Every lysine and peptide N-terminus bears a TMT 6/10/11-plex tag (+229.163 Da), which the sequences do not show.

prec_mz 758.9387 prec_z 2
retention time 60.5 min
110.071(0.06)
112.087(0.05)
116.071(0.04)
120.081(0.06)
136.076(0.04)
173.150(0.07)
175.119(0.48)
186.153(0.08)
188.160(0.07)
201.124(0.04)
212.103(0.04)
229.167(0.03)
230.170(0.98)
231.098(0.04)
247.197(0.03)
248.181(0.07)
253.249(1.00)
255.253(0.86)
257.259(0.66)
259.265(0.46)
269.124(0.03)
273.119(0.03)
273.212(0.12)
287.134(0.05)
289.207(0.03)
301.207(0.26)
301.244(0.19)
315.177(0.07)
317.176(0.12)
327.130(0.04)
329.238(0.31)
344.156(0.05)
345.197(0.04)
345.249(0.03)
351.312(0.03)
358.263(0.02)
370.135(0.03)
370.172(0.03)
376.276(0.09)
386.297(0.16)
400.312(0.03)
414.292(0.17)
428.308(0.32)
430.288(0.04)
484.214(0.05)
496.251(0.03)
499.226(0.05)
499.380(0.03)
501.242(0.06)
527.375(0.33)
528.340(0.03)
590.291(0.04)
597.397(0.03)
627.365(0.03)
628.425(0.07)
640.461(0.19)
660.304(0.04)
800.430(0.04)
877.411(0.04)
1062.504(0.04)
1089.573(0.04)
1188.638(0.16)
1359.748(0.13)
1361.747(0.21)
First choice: VVVLWTANTER
Match probability: 99%
Mods: only the fixed ones
Elemental formula: C66[13C]4H114N17[15N]O19
Monoisotopic mass: 1515.8612 Da
Observed mass: 1515.863 Da
Residues the ladder does not order: W5-T6, A7-E10
Ion assignments: cleaved tag (230.17), y1 (175.12), b3 (527.38), b2 (428.31), b1 (329.24), a1 (301.24), b4 (640.46), y10 (1188.64), y4-H2O (501.24), y2-NH3 (287.13), immonium R-NH3 (112.09), y5 (590.29), y9 (1089.57), y7 (877.41), a3 (499.38), a2 (400.31)

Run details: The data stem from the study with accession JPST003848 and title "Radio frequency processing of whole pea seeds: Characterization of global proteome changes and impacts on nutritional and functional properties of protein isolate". The sample material stems from Lathyrus oleraceus subsp. oleraceus. Sample conditions: material: seed protein isolate. Cleavage enzyme: trypsin. Data were collected on Q Exactive.